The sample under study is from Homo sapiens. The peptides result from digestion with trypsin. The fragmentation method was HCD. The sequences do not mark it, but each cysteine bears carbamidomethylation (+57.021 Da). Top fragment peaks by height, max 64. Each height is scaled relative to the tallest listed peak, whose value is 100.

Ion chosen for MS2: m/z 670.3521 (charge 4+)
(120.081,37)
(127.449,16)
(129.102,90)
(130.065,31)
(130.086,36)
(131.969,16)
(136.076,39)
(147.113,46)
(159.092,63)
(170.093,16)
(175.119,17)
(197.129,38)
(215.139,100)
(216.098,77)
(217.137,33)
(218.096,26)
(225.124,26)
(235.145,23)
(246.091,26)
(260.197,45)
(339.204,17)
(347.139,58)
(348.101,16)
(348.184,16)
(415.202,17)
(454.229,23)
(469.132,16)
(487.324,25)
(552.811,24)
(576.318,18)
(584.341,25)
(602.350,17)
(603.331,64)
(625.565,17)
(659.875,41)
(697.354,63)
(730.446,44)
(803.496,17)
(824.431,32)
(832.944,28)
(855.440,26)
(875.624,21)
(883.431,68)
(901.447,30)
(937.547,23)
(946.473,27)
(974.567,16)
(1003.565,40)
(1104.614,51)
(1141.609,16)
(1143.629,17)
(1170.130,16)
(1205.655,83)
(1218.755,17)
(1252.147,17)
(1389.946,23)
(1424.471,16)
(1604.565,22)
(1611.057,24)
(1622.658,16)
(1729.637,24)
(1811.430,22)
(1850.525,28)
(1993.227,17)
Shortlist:
  ELTQKDWITNMITTCLKDNLLK, 0.99
Modifications: only the fixed ones
Formula: C117H196N30O37S2
Share of listed intensity explained: 61%
Protein match: E3 ISG15--protein ligase HERC5 (HERC5, Q9UII4)
Taxon: Homo sapiens
Neutral mass: 2677.379 Da
Order not fixed by the main ion series: E1-W7, T9-M11, C15-L16, N19-L20
Marked peaks:
  129.102 y1-H2O
  130.086 y1-NH3
  147.113 y1
  159.092 imm W
  215.139 a2
  216.098 internal TN
  218.096 internal NM-CO
  225.124 b2-H2O
  246.091 internal NM
  260.197 y2
  347.139 internal TNM
  454.229 b4-H2O
  487.324 y4
  552.811 y9²⁺
  584.341 y5-H2O
  602.350 y5
  603.331 y10²⁺
  659.875 y11²⁺
  697.354 b6-H2O
  730.446 y6
  824.431 y14-NH3²⁺
  832.944 y14²⁺
  883.431 b7-H2O
  901.447 b7
  1003.565 y8
  1104.614 y9
  1205.655 y10